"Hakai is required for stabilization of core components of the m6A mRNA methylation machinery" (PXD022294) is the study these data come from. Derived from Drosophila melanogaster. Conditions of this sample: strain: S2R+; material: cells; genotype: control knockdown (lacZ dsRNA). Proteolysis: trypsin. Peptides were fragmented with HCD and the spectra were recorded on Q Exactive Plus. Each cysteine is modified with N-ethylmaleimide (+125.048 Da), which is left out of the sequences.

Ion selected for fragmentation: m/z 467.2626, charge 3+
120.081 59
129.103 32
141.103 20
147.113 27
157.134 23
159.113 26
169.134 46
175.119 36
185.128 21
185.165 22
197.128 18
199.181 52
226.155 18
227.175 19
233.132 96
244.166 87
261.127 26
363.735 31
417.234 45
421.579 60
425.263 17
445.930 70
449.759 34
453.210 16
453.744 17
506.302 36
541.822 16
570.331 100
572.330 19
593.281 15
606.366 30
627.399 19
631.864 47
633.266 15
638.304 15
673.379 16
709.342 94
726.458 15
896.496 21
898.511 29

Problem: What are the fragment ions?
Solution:
129.103 → y1-H2O+
147.113 → y1+
197.128 → b2-CH4SO+
226.155 → y2-H2O+
233.132 → a2+
244.166 → y2+
261.127 → b2+
363.735 → y6++
445.930 → precursor-CH4SO+++
449.759 → y8++
506.302 → y9++
541.822 → y10++
570.331 → y11++
627.399 → y5+
726.458 → y6+
898.511 → y8+

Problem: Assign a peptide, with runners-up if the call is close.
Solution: M(ox)LGALGDVNRIPK - high, 99%

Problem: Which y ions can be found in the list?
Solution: y1, y2, y5, y6, y8, y9, y10 and y11.

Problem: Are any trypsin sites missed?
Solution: 1 (after R10).

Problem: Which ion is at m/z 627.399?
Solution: Ion y5+ is the peak at m/z 627.399: the last 5 residues (NRIPK), charge 1+.

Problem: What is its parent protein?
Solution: Probable Rho GTPase-activating protein CG5521 (CG5521, Q9VB98), residues 862 to 874 (shared; other genes: 1).